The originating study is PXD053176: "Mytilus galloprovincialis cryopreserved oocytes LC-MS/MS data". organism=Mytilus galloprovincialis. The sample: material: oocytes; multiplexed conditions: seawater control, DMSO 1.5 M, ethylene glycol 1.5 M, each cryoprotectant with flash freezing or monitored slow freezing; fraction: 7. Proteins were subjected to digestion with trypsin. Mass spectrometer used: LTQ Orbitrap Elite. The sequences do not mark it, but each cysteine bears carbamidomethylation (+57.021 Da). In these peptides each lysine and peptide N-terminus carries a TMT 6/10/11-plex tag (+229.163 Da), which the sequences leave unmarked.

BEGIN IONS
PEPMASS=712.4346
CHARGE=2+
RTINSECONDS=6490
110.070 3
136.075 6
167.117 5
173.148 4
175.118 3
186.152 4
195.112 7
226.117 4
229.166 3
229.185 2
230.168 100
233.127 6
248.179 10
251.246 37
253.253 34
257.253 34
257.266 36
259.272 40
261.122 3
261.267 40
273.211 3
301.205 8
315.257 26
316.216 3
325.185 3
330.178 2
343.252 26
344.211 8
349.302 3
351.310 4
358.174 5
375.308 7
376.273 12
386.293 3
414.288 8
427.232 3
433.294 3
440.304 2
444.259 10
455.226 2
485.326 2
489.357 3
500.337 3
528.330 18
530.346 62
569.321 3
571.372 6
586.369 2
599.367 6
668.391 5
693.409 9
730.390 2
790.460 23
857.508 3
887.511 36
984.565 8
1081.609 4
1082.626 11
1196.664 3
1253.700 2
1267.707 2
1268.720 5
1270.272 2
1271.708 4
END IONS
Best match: IPPPPYPGK
Estimated confidence: 99%
Could also be: none found
PTMs: only the fixed ones
Elemental formula: C64[13C]8H112N12[15N]2O15
Matched intensity: 45%
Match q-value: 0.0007
Source protein: Uncharacterized protein (MGAL_10B008643, A0A8B6CSX2)
Position in protein: 366-374
Taxon: Mytilus galloprovincialis
Precursor neutral mass: 1422.855 Da
Assigned peaks: 376.27 -> y1, 433.29 -> y2, 530.35 -> y3, 693.41 -> y4, 790.46 -> y5, 887.51 -> y6, 444.26 -> y6 2+, 984.57 -> y7, 1081.61 -> y8, 343.25 -> b1, 440.30 -> b2, 315.26 -> a1, 358.17 -> PPY internal, 455.23 -> PPPY internal, 136.08 -> immonium Y, 230.17 -> intact tag